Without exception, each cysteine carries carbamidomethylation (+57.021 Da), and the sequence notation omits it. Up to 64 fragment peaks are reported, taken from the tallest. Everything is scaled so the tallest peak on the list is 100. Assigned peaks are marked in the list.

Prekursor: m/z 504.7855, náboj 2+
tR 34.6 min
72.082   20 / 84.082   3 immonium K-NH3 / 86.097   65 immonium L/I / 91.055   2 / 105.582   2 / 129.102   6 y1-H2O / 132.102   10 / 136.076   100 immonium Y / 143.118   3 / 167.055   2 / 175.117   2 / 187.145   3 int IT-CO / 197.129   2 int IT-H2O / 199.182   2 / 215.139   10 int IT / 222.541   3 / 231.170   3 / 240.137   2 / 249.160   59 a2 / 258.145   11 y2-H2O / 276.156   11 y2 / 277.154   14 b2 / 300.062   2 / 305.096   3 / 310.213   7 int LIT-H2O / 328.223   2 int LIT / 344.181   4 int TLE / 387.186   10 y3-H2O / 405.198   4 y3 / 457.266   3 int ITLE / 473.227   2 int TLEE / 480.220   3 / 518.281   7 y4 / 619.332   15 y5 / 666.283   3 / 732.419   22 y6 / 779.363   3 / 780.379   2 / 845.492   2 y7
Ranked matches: {"YLITLEEK": "almost certain, 99%"}
Elemental formula: C47H77N9O15; Precursor error: +2.5 ppm; Share of listed intensity explained: 84%; Bond coverage: 6 of 7; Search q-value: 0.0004; Protein match: Uncharacterized protein (SMACR_00385, A0A8S8ZJE9); Observed mass: 1007.556 Da; Residues whose order the peaks leave open: E7-K8

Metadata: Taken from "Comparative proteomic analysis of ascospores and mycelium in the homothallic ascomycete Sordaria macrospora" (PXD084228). This sample is of Sordaria macrospora origin. Conditions of this sample: genotype: wild type; medium: SWG medium. Proteins were digested with trypsin. For these measurements the instrument was Q Exactive HF and fragmentation was done by HCD.